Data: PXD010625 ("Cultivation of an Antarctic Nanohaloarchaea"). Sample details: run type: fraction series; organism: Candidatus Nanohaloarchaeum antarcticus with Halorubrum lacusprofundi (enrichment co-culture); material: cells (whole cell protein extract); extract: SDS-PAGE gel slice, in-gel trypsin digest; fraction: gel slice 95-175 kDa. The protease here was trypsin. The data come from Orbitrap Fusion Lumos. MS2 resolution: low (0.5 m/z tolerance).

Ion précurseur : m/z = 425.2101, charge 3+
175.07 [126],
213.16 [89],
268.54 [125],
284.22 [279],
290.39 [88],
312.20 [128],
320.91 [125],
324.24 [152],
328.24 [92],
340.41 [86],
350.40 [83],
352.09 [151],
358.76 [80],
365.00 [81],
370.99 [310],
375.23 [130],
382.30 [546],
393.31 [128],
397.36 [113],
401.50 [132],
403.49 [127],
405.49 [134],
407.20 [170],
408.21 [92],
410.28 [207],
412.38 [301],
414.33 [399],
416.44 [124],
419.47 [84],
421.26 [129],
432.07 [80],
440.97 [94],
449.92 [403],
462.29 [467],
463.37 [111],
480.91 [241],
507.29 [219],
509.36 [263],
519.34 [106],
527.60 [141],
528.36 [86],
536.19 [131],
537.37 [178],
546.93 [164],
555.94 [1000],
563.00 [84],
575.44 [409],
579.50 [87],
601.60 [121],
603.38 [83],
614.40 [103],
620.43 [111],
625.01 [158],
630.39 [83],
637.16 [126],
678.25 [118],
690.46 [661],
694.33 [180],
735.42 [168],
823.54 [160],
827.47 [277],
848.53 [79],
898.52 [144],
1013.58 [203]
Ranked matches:
  YPDAHDLSSLR, probability 0.99
Monoisotopic mass: 1272.6099 Da
Explained intensity: 42%
Backbone bonds with an ion: 9 of 10
Ion assignments:
555.94,y10(2+)
690.46,y6
462.29,y4
575.44,y5
449.92,y8(2+)
414.33,y7(2+)
370.99,y10(3+)
827.47,y7
507.29,y9(2+)
1013.58,y9
898.52,y8
375.23,y3
175.07,y1
463.37,y4 iso1
419.47,precursor-H2O(3+)
350.40,b6(2+)